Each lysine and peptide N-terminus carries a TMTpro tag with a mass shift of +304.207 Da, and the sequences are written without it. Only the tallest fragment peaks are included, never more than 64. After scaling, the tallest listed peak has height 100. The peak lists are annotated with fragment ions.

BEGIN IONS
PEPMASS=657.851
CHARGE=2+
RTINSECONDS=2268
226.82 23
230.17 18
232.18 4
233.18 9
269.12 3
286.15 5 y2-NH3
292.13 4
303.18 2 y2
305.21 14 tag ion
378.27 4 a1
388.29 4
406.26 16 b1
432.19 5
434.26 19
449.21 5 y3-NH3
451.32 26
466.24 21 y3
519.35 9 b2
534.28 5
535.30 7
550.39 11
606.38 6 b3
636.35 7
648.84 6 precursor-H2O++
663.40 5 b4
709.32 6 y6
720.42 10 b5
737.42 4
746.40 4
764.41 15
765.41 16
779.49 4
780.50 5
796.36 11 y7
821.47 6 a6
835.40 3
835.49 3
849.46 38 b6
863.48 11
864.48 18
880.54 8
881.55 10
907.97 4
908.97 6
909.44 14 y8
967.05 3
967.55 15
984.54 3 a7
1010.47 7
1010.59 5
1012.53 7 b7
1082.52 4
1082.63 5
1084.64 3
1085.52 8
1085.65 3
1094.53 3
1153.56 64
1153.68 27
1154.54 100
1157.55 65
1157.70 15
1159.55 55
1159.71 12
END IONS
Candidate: TLSGGEYQR
Posterior probability: 99%
Not ruled out: nothing close
Mods: only the fixed ones
Calculated mass: 1313.6900 Da
Cleavages seen: 7 of 8
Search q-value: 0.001
Residues the ladder does not order: Q8-R9

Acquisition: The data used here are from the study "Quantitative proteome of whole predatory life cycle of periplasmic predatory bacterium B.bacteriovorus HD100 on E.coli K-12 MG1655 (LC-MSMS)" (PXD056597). Sample organism: Bdellovibrio bacteriovorus HD100. Sample details: strain: HD100 and K-12 MG1655; material: cell pellet; genotype: wild type; medium: Ca/HEPES buffer. The protease used was trypsin. The instrument in this experiment was Orbitrap Fusion Lumos.